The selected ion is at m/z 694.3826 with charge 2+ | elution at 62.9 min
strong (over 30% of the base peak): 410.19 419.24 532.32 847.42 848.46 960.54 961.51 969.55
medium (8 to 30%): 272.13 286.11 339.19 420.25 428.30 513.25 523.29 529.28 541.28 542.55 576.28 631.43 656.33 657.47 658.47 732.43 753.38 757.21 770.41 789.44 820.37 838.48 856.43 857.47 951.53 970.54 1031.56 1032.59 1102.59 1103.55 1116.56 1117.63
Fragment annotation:
ion	m/z
y2 +PR	272.13
y3 +F	419.24
y4 +L	532.32
y5 +V	631.43
y6 +T	732.43
y7 +D	847.42
y8 +I	960.54
y9 +A	1031.56
y10 +A	1102.59
b3 +EGV	286.11
b5 +AA	428.30
b6 +I	541.28
b7 +D	656.33
b9 +TV	856.43
b10 +L	969.55
b11 +F	1116.56
b4-H2O	339.19
b5-H2O	410.19
b6-H2O	523.29
b9-H2O	838.48
b10-H2O	951.53
a6	513.25
y3 13C	420.25
y7 13C	848.46
b9 13C	857.47
y8 13C	961.51
b10 13C	970.54
y9 13C	1032.59
y10 13C	1103.55
Candidates:
* EGVAAIDTVLFPR, probability 0.99
PTMs: none; Theoretical neutral mass: 1386.7507 Da; Mass error: -0.0 ppm; Bonds covered: 9 of 12; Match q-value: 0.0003; Protein's organism: Trypanosoma cruzi; Neutral mass: 1386.751 Da; Residues the ladder does not order: E1-V3, P12-R13

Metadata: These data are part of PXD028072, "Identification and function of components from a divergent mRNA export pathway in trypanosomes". Taxon: Trypanosoma cruzi Dm28c. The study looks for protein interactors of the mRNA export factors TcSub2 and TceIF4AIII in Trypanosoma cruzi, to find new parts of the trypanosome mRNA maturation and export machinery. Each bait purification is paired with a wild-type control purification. Recorded for this sample: strain: Dm28c; treatment: pull-down bait TcSub2. Digestion of the proteins employed trypsin. Instrument: LTQ Orbitrap XL ETD. The fragment scans are low resolution (about ±0.5 m/z).